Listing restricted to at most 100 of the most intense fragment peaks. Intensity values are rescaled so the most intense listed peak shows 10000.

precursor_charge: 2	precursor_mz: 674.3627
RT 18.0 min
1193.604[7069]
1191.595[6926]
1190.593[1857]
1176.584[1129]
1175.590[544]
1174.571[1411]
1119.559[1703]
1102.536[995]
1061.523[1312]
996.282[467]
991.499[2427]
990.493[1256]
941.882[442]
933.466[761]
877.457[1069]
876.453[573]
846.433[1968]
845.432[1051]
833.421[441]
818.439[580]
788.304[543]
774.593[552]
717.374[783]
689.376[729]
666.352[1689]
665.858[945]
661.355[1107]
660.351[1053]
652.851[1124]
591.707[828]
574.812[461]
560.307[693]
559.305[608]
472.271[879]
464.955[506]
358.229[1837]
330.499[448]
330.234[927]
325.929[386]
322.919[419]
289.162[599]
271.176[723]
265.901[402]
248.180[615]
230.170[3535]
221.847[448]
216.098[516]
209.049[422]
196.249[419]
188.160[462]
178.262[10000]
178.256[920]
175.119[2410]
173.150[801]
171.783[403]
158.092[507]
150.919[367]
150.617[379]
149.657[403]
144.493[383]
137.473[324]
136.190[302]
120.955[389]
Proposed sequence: [TMT6plex]-QNSTGQSQIR (prob. 99%)
Mods: a TMT 6/10/11-plex tag on the N-terminus; Matched intensity: 22%; Order not shown by the fragments: S7-I9
Assigned peaks: 175.119 is y1; 876.453 is y8; 990.493 is y9; 358.229 is b1; 472.271 is b2; 559.305 is b3; 660.351 is b4; 717.374 is b5; 845.432 is b6; 158.092 is y1-NH3; 271.176 is y2-NH3; 330.234 is a1; 689.376 is a5; 230.170 is whole tag

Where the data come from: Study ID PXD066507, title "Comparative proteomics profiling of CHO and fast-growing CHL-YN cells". The sample comes from Cricetulus griseus. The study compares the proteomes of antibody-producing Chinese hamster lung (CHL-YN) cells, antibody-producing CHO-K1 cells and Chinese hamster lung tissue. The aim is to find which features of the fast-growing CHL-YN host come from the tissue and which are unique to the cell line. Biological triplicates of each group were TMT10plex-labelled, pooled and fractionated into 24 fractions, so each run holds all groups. Conditions of this sample: tmt channels: CHO-K1-IgG cells, CHL-YN-IgG cells, lung tissue (triplicates); fraction: 23. Enzymatic digestion was performed using trypsin. Recorded with HCD fragmentation (instrument: Orbitrap Fusion Lumos).